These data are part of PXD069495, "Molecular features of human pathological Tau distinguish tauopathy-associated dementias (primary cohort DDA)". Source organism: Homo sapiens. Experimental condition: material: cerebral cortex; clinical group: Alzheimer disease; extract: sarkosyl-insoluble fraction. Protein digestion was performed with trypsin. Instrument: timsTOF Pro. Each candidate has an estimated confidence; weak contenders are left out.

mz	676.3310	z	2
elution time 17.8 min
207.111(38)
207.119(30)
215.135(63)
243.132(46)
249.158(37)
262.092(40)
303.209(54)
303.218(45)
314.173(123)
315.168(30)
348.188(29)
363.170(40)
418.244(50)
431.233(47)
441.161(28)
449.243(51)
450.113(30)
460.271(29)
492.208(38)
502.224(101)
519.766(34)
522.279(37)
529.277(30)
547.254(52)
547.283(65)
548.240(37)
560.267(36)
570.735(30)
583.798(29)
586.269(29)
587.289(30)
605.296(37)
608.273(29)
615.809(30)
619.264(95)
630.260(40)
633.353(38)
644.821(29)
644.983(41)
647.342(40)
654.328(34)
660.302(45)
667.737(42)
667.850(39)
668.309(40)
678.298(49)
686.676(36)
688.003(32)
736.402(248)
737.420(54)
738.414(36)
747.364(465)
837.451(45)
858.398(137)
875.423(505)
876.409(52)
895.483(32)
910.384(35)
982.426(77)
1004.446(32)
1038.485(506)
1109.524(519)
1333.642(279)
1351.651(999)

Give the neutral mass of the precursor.
Take the m/z, subtract 1.00728, multiply what remains by 2, and you get 1350.647 Da.

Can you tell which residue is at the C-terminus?
It is lysine (K).

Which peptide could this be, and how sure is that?
1) ELAYQAEEDRK (high)

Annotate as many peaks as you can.
303.218 [y2]; 418.244 [y3]; 547.283 [y4]; 747.364 [y6]; 875.423 [y7]; 1038.485 [y8]; 1109.524 [y9]; 243.132 [b2]; 314.173 [b3]; 605.296 [b5]; 529.277 [y4-H2O]; 858.398 [y7-NH3]; 587.289 [b5-H2O]; 215.135 [a2]; 1351.651 [precursor]; 363.170 [AYQ internal]; 492.208 [YQAE internal]

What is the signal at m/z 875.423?
m/z 875.423 corresponds to y7, i.e. the last 7 residues (QAEEDRK), charge 1+.

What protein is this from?
Myosin-7B (MYH7B, A7E2Y1), residues 1898 to 1908.

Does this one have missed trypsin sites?
Number missed: 1, directly after R10.